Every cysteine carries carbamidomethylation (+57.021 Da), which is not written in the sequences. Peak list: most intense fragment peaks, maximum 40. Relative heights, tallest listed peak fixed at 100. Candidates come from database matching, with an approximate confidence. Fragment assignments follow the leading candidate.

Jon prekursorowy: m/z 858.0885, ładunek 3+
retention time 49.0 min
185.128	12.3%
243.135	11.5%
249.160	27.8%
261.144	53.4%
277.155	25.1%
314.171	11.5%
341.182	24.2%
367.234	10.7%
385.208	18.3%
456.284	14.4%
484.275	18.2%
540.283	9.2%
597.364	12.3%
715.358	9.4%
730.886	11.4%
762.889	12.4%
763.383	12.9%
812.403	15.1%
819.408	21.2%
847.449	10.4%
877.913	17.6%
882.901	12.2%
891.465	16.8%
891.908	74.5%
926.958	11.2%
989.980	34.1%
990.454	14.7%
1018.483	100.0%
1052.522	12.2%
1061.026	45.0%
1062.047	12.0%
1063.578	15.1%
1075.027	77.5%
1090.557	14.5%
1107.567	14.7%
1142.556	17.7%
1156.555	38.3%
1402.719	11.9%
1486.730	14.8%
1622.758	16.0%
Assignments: 185.128 is b2 | 243.135 is y2-18 | 249.160 is internal IY-28 | 261.144 is y2 | 277.155 is internal IY | 314.171 is b3 | 367.234 is internal PVGL | 385.208 is b4 | 456.284 is a5 | 484.275 is b5 | 597.364 is b6 | 882.901 is b16-18^2+ | 891.908 is b16^2+ | 989.980 is b18^2+ | 1018.483 is b19^2+ | 1063.578 is b10 | 1075.027 is b20^2+ | 1156.555 is b21^2+
What it could be:
1) LAEAVIHTDIYGSDHCPVGLYLE, high
Modifications: only the fixed ones
Chemical formula: C115H174N28O37S
Error: +4.7 ppm
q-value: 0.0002
Source protein: Exodeoxyribonuclease III (xth, B0MJ62)
Taxon: Anaerostipes caccae
Precursor neutral mass: 2571.244 Da

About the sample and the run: Organisms in this study: Anaerostipes caccae and Pseudoramibacter alactolyticus. Recorded for this sample: material: cells; time: mid-exponential phase. Digestion of the proteins employed trypsin. The instrument in this experiment was Q Exactive; ions were fragmented by HCD.